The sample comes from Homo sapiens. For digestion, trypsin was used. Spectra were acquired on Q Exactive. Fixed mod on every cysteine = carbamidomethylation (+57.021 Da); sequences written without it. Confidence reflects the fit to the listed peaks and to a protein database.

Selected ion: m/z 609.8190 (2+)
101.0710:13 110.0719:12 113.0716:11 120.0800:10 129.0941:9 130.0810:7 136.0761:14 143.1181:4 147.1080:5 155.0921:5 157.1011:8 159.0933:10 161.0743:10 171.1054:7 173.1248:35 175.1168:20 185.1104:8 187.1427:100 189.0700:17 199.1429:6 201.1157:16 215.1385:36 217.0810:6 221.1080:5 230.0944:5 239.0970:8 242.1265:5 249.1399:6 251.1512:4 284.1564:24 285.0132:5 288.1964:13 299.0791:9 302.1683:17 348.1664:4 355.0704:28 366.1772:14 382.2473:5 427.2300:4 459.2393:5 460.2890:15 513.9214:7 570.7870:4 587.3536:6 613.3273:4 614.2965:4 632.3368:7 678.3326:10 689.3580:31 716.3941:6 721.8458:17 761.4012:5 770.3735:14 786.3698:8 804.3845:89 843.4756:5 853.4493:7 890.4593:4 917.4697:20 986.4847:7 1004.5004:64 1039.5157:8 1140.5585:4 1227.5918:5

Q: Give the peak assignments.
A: {"175.1168": "y1", "460.2890": "y4", "632.3368": "y6", "689.3580": "y7", "804.3845": "y8", "917.4697": "y9", "459.2393": "y9++", "1004.5004": "y10", "215.1385": "b2", "302.1683": "b3", "786.3698": "y8-H2O", "986.4847": "y10-H2O", "284.1564": "b3-H2O", "187.1427": "a2", "217.0810": "int. DT"}

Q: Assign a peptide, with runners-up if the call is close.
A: TLSLDGGDTAIR - 99%

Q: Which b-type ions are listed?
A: b2 and b3.

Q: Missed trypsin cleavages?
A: No.

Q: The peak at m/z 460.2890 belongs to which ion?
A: The annotation at m/z 460.2890 is y4, which stands for the last 4 residues (TAIR), charge 1+.